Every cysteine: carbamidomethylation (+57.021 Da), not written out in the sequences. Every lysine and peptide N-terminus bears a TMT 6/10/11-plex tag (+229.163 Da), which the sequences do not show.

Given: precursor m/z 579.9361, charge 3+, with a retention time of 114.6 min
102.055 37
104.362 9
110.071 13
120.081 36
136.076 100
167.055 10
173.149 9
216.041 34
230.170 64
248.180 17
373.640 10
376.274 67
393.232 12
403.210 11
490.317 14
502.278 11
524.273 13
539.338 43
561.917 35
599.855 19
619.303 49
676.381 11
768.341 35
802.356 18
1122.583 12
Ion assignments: 102.055 (imm. E), 136.076 (imm. Y), 216.041 (imm. Y(ph)), 230.170 (tag ion), 376.274 (y1), 393.232 (b1), 524.273 (b2), 619.303 (y2), 768.341 (b4)
Top candidate: YMEDSTYY(+79.97)K (toss-up, 45%) / YMEDSTY(+79.97)YK (toss-up, 40%) / YMEDS(+79.97)TYYK (long shot, 10%) / YMEDST(+79.97)YYK (long shot, 5%)
Protein match: Focal adhesion kinase 1 (Ptk2, P34152) | Position in protein: 570-578 | Organism: Mus musculus

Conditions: The biological material was derived from Mus musculus. Conditions of this sample: method: TMT labelled, phosphopeptide enrichment, LC-MS/MS; extract: phosphotyrosine enrichment. Cleaved with trypsin. Acquired with HCD fragmentation.